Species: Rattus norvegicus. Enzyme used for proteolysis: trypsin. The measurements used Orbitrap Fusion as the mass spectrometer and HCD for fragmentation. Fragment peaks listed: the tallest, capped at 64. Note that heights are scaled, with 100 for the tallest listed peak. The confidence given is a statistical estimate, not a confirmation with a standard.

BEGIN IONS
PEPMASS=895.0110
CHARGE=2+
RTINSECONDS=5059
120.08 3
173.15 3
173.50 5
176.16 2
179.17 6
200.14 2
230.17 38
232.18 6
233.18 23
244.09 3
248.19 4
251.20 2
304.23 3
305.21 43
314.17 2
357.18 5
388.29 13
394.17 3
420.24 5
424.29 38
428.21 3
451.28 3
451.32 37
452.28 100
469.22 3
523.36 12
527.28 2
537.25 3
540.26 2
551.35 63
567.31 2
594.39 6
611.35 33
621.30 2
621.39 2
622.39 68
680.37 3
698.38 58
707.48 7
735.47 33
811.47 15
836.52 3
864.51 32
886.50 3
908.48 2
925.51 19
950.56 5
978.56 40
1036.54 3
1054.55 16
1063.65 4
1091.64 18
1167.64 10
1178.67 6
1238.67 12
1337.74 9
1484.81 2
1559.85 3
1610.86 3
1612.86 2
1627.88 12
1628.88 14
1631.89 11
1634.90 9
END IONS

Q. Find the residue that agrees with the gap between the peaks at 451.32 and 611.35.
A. The interval measures 160.03 and matches cysteine (C) with carbamidomethylation, residue mass 160.03.

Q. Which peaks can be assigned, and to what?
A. y1 (451.32) | y2 (611.35) | y3 (698.38) | y4 (811.47) | y5 (925.51) | y6 (1054.55) | y7 (1167.64) | y8 (1238.67) | y9 (1337.74) | b1 (452.28) | b2 (551.35) | b3 (622.39) | b4 (735.47) | b5 (864.51) | b6 (978.56) | b7 (1091.64) | b8 (1178.67) | y3-H2O (680.37) | y5-NH3 (908.48) | y6-H2O (1036.54) | a1 (424.29) | a2 (523.36) | a3 (594.39) | a4 (707.48) | a5 (836.52) | a6 (950.56) | a7 (1063.65) | precursor-NH3²⁺ (886.50) | int(EN) (244.09) | int(ALE) (314.17) | int(LEN) (357.18) | int(ALEN) (428.21) | imm. F (120.08) | intact tag (305.21)

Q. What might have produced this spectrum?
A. {"(+304.21)-FVALENISC(+57.02)K(+304.21)": 0.99}

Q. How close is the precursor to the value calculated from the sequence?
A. theoretical_mz=895.0123; error=-1.5 ppm.

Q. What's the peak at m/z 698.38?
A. The ion y3 gives the peak at m/z 698.38; it corresponds to the last 3 residues (SCK), charge 1+.

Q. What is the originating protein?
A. Nuclear protein localization protein 4 homolog (Nploc4, Q9ES54), residues 180 to 189.